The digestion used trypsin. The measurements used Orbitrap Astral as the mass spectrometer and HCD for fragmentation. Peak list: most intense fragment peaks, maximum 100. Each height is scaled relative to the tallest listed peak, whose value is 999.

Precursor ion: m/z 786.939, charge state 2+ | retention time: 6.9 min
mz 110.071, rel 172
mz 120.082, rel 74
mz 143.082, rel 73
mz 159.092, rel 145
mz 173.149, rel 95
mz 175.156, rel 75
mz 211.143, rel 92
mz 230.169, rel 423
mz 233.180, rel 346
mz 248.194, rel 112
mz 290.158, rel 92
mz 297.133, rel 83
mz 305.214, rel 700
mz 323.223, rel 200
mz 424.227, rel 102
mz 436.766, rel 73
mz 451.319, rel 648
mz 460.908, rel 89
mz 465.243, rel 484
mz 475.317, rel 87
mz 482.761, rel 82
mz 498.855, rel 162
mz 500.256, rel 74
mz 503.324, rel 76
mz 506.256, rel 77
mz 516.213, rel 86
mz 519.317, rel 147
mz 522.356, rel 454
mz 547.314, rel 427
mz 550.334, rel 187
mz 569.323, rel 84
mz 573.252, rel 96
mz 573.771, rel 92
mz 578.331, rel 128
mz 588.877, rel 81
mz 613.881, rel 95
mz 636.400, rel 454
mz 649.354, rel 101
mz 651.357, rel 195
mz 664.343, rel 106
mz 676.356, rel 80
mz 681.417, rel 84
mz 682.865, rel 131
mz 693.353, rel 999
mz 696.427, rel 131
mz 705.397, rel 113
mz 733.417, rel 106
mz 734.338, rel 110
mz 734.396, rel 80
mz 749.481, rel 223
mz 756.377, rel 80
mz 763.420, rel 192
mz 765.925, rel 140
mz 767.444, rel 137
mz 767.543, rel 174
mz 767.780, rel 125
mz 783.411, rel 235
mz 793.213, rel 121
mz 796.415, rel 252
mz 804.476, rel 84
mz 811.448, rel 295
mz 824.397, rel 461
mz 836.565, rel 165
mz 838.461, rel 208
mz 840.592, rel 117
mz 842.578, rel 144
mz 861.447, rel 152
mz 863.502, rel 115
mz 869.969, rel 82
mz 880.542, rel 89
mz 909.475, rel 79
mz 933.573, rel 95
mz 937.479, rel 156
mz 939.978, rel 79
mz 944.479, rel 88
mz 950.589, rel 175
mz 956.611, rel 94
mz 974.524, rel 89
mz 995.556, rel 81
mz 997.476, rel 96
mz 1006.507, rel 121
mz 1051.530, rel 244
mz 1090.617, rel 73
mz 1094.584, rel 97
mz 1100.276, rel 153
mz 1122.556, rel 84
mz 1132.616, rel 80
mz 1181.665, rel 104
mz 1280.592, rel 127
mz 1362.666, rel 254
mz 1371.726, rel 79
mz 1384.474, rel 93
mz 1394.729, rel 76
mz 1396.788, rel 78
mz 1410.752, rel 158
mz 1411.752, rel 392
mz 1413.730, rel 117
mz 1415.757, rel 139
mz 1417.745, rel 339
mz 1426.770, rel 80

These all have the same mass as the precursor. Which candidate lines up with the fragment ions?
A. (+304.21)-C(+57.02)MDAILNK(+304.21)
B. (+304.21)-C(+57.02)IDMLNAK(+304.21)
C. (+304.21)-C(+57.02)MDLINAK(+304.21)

Choice B ((+304.21)-C(+57.02)IDMLNAK(+304.21)). Matched b and y ion counts: 3 for A, 12 for B and 9 for C.

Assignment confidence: confident, 99%
Peaks accounted for:
451.32	y(1)
522.36	y(2)
636.40	y(3)
749.48	y(4)
995.56	y(6)
465.24	b(1)
578.33	b(2)
693.35	b(3)
824.40	b(4)
937.48	b(5)
1051.53	b(6)
1122.56	b(7)
863.50	y(5)-17
1090.62	y(7)-18
550.33	a(2)
305.21	whole tag